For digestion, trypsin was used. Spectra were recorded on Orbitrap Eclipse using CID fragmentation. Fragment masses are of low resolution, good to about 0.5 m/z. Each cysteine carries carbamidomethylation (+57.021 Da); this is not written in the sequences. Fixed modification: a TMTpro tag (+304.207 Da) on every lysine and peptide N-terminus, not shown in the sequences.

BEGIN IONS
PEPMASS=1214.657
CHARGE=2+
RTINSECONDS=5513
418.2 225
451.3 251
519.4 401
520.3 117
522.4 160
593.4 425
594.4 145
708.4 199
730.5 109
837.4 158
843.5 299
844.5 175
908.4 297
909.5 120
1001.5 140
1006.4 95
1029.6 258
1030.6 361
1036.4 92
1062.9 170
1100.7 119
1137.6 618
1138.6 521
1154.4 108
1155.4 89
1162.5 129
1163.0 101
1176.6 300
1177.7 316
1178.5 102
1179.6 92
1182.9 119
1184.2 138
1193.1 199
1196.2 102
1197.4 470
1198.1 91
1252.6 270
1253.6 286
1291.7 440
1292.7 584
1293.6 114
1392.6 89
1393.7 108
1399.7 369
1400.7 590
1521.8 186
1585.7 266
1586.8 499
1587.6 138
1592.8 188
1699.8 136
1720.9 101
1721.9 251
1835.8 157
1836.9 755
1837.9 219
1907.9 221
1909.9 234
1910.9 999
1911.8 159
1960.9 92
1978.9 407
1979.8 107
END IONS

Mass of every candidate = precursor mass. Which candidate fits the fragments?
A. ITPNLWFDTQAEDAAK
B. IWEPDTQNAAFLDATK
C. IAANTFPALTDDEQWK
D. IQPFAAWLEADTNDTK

Option A, ITPNLWFDTQAEDAAK.

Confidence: very high
Fragment ions:
- 418.2: b1
- 451.3: y1
- 519.4: b2
- 520.3: b2 13C
- 522.4: y2
- 593.4: y3
- 594.4: y3 13C
- 708.4: y4
- 730.5: b4
- 837.4: y5
- 843.5: b5
- 844.5: b5 13C
- 908.4: y6
- 909.5: y6 13C
- 1001.5: a6
- 1029.6: b6
- 1036.4: y7
- 1137.6: y8
- 1138.6: y8 13C
- 1176.6: b7
- 1252.6: y9
- 1291.7: b8
- 1392.6: b9
- 1399.7: y10
- 1585.7: y11
- 1720.9: b12
- 1835.8: b13
- 1909.9: y14
- 1960.9: b15-NH3